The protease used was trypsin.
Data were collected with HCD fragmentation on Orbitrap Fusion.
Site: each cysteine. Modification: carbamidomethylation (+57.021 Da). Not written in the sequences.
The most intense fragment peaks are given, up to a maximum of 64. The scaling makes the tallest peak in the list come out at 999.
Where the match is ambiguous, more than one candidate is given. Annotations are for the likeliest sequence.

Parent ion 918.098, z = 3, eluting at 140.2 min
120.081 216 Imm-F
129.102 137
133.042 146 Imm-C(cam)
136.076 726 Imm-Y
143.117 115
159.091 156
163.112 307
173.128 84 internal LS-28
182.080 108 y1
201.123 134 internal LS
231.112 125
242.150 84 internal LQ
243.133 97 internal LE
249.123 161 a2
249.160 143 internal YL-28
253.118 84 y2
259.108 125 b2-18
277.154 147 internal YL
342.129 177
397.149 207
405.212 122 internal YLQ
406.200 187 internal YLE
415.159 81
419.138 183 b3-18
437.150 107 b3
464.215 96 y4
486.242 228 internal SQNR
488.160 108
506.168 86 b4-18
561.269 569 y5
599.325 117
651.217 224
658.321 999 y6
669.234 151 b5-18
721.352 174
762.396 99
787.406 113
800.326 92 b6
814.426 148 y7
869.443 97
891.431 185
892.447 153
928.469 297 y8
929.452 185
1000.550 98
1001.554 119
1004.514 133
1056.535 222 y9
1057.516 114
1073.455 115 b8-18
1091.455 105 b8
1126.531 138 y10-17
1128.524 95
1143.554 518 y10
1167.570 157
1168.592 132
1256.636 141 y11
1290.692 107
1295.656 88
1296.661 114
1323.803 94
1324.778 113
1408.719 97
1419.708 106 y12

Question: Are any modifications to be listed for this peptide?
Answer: No, there is none to report.

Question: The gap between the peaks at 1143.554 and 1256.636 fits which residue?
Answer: The spacing of 113.082 matches leucine or isoleucine (L/I), whose residue mass is 113.084.

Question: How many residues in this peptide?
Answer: It contains 22 residues.

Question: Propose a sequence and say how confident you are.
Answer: EFCSYLQYLEYLSQNRPPPNAY 0.99

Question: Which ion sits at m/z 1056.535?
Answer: That's y9 at m/z 1056.535, in other words the last 9 residues (QNRPPPNAY), charge 1+.

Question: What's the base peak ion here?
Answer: The ion at m/z 658.321 is y6, corresponding to the last 6 residues (PPPNAY), charge 1+.